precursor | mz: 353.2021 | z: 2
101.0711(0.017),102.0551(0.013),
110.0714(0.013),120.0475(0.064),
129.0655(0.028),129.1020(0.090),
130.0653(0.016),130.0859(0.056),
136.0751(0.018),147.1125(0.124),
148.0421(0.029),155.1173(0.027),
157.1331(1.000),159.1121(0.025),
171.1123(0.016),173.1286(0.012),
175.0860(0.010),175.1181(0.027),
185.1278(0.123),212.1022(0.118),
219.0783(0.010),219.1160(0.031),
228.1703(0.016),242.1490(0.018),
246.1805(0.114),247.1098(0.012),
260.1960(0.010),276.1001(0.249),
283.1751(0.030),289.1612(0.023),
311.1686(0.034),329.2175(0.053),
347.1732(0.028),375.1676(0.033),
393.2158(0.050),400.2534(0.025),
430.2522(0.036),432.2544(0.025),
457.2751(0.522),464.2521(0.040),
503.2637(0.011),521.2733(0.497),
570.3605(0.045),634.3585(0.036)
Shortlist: {"ALGAM[+15.9949]VK": 0.99}
Mods: oxidation on M5
Molecular formula: C30H56N8O9S
Backbone bonds with an ion: 6 of 6
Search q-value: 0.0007
Order not shown by the fragments: none
Fragment matches: y1 at 147.1125; y2 at 246.1805; y3 at 393.2158; y4 at 464.2521; y5 at 521.2733; y6 at 634.3585; b2 at 185.1278; b3 at 242.1490; y1-H2O at 129.1020; y1-NH3 at 130.0859; y2-H2O at 228.1703; y3-CH4SO at 329.2175; y4-CH4SO at 400.2534; y5-CH4SO at 457.2751; y6-CH4SO at 570.3605; a2 at 157.1331; int(GA-CO) at 101.0711; int(GA) at 129.0655; int(LG) at 171.1123; int(AM[+15.9949]) at 219.0783; int(M[+15.9949]V-CO) at 219.1160; int(M[+15.9949]V) at 247.1098; int(GAM[+15.9949]) at 276.1001; int(GAM[+15.9949]V) at 375.1676

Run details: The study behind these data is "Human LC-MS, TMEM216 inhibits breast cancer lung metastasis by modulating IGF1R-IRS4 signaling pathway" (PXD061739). The biological material was derived from Homo sapiens. The sample: strain: 293FT; material: cells; genotype: Flag-TMEM216 expression; treatment: Flag pull-down, bait TMEM216; extract: anti-Flag affinity eluate, SDS-PAGE gel band. Digested with trypsin. Run on Q Exactive, fragmented with HCD.